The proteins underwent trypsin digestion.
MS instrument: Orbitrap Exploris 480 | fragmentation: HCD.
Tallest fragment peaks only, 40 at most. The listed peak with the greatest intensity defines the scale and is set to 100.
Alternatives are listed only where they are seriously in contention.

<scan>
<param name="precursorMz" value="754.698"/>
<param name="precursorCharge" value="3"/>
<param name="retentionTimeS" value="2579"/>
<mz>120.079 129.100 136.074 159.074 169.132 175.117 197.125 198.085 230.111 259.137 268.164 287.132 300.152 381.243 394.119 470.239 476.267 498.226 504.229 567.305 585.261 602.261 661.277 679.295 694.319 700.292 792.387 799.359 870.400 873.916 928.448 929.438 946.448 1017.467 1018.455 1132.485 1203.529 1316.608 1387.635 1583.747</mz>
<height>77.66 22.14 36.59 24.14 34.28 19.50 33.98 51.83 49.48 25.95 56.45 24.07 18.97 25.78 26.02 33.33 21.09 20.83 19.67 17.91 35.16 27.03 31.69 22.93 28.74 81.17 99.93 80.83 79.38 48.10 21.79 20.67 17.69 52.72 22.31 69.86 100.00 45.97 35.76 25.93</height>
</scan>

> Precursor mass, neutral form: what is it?
Multiplying (m/z − 1.00728) by 3 gives a neutral mass of 2261.072 Da.

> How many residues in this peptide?
The peptide has 22 residues.

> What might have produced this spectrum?
1. GTGATQYPVAIADFAVDDTHGR: 99%

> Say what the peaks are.
Imm-F at 120.079; Imm-Y at 136.074; b2 at 159.074; internal PV-CO at 169.132; y1 at 175.117; internal PV at 197.125; b3-H2O at 198.085; internal TQ at 230.111; a4 at 259.137; internal PVA at 268.164; b4 at 287.132; internal IAD at 300.152; internal PVAI at 381.243; y4 at 470.239; b6-H2O at 498.226; internal PVAIAD at 567.305; y5 at 585.261; y11(2+) at 602.261; b7-H2O at 661.277; b7 at 679.295; y13(2+) at 694.319; y6 at 700.292; y15(2+) at 792.387; y7 at 799.359; y8 at 870.400; y16(2+) at 873.916; b10-H2O at 928.448; b10-NH3 at 929.438; b10 at 946.448; y9 at 1017.467; y10 at 1132.485; y11 at 1203.529; y12 at 1316.608; y13 at 1387.635; y15 at 1583.747

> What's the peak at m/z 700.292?
m/z 700.292 corresponds to y6, i.e. the last 6 residues (DDTHGR), charge 1+.

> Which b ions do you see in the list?
b2, b4, b7 and b10.

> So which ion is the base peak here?
The identity of the m/z 1203.529 peak is y11: the last 11 residues (ADFAVDDTHGR), charge 1+.

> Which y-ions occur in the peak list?
y1, y4, y5, y6, y7, y8, y9, y10, y11, y12, y13, y15 and y16.